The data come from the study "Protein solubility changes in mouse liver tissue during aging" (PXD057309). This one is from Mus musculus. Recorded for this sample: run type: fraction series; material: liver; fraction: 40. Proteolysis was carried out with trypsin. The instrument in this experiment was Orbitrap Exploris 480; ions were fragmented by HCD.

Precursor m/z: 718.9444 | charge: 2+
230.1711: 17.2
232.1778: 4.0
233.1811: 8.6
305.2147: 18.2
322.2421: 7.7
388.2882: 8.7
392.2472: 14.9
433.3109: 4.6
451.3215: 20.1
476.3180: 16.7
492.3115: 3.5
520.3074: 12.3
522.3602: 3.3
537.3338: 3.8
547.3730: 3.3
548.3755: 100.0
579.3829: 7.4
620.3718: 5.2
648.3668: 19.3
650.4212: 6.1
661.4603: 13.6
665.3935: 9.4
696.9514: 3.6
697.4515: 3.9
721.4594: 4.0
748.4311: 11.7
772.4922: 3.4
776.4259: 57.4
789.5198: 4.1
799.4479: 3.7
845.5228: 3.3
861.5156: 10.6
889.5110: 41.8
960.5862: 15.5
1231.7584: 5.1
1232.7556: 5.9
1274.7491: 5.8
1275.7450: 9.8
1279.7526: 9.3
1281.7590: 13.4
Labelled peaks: 451.3215 (y1 +K(tmtpro)), 548.3755 (y2 +P), 661.4603 (y3 +L), 789.5198 (y4 +Q), 392.2472 (b1 +(tmtpro)-S), 520.3074 (b2 +Q), 648.3668 (b3 +Q), 776.4259 (b4 +Q), 889.5110 (b5 +L), 433.3109 (y1-H2O), 772.4922 (y4-NH3), 492.3115 (a2), 620.3718 (a3), 748.4311 (a4), 861.5156 (a5), 305.2147 (intact tag)
Interpretation: (tmtpro)-SQQQLPK(tmtpro) (firm, 99%)
Theoretical neutral mass: 1435.8644 Da
Mass error: +6.8 ppm
Intensity explained: 65%
From protein: CREB-regulated transcription coactivator 2 (Crtc2, Q3U182)
Residues the ladder does not order: none